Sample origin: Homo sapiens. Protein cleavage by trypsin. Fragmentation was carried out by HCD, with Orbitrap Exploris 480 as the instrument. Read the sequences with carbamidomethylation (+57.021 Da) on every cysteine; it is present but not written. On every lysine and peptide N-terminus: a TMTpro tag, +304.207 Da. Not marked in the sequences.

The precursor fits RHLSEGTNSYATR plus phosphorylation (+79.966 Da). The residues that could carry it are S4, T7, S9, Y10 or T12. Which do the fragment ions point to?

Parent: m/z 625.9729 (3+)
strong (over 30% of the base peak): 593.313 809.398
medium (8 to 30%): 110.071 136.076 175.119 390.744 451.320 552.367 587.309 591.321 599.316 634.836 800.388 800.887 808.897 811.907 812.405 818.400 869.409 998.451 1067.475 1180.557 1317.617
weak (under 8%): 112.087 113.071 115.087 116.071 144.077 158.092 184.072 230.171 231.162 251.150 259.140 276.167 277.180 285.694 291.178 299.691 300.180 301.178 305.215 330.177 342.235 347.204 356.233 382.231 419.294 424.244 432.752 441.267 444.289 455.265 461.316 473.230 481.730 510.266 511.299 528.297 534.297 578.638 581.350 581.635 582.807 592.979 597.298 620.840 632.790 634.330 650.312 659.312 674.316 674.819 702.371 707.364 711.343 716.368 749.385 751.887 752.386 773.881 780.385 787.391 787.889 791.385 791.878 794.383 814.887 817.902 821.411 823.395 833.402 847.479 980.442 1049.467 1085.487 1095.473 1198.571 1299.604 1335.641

The site is S4: RHLS[Phospho]EGTNSYATR. The fragment evidence, y8 at 869.409 and y9 at 998.451, agrees with S4 but not with T7. The evidence from y6 at 711.343, y8 at 869.409 and y9 at 998.451 fits S4 and not S9. Ion evidence (y6 at 711.343, y8 at 869.409 and y9 at 998.451) fits S4, not Y10.

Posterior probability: 0.99
Peak assignments: 175.12 [y1], 276.17 [y2], 347.20 [y3], 510.27 [y4], 597.30 [y5], 711.34 [y6], 869.41 [y8], 998.45 [y9], 461.32 [b1], 231.16 [b1²⁺], 299.69 [b2²⁺], 356.23 [b3²⁺], 158.09 [y1-NH3], 259.14 [y2-NH3], 330.18 [y3-NH3], 794.38 [y7-H2O], 980.44 [y9-H2O], 1067.48 [y10-H3PO4], 1180.56 [y11-H3PO4], 1317.62 [y12-H3PO4], 659.31 [y12-H3PO4²⁺], 581.35 [b2-NH3], 291.18 [b2-NH3²⁺], 390.74 [b4-H3PO4²⁺], 455.27 [b5-H3PO4²⁺], 534.30 [b7-H3PO4²⁺], 591.32 [b8-H3PO4²⁺], 634.84 [b9-H3PO4²⁺], 674.82 [b9-H2O²⁺], 716.37 [b10-H3PO4²⁺], 751.89 [b11-H3PO4²⁺], 791.88 [b11-H2O²⁺], 593.31 [precursor-H3PO4³⁺], 251.15 [internal HL], 110.07 [Imm-H], 112.09 [Imm-R-NH3], 136.08 [Imm-Y], 305.22 [cleaved tag], 752.39 [b11-H3PO4²⁺ iso1]